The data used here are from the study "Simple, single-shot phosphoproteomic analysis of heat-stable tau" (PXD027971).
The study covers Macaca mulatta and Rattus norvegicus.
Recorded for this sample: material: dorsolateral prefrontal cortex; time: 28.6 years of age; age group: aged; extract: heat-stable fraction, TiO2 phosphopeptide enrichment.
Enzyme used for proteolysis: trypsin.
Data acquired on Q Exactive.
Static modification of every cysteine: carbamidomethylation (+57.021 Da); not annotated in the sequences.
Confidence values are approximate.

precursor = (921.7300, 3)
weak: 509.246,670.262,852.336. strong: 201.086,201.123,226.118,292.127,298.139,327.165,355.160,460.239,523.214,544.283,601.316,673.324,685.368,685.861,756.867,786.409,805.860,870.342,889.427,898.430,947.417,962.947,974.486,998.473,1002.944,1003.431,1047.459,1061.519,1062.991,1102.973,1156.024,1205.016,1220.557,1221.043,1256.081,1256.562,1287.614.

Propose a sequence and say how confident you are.
GPAEGEEAEPADRS(ph)PESSTLEGGPSAR, 0.99

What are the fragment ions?
internal AE 201.086
b3 226.118
internal PAE 298.139
a4 327.165
b4 355.160
b6-18 523.214
y6 544.283
b7 670.262
y7 673.324
y15-98^2+ 756.867
y8 786.409
y15^2+ 805.860
b9-18 852.336
b9 870.342
y18-98^2+ 898.430
y18^2+ 947.417
y19-98^2+ 962.947
y10 974.486
y20-98^2+ 998.473
y19-17^2+ 1003.431
y20^2+ 1047.459
y11 1061.519
y21-98^2+ 1062.991
y21-18^2+ 1102.973
y23-98^2+ 1156.024
y23^2+ 1205.016
y13 1287.614